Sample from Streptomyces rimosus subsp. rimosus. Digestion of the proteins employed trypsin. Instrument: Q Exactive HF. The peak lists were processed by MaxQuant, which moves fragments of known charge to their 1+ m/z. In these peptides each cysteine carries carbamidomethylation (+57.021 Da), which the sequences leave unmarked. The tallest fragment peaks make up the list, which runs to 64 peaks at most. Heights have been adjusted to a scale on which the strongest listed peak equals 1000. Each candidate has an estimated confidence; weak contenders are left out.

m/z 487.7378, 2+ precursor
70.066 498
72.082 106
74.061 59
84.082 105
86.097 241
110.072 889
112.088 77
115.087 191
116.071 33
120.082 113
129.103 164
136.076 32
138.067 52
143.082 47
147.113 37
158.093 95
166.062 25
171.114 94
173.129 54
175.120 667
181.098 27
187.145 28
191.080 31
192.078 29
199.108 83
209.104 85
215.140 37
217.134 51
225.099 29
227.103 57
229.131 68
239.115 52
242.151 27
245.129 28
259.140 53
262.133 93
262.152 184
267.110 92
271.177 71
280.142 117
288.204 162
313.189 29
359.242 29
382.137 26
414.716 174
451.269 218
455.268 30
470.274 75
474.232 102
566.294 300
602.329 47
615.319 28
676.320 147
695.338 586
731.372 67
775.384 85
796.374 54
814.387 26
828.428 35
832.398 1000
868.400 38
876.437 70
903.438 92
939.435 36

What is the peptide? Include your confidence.
1) AAHEDYIR [firm, 99%]

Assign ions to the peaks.
- 175.120: y1
- 288.204: y2
- 451.269: y3
- 566.294: y4
- 695.338: y5
- 832.398: y6
- 903.438: y7
- 143.082: b2
- 280.142: b3
- 158.093: y1-NH3
- 271.177: y2-NH3
- 814.387: y6-H2O
- 262.133: b3-H2O
- 115.087: a2
- 209.104: int AH
- 239.115: int HE-CO
- 267.110: int HE
- 382.137: int HED
- 86.097: immonium L/I
- 110.072: immonium H
- 112.088: immonium R-NH3
- 136.076: immonium Y

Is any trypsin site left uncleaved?
There are none.

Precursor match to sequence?
Computed m/z 487.7381, giving -0.7 ppm error.

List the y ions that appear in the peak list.
y1, y2, y3, y4, y5, y6 and y7.

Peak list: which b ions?
b2 and b3.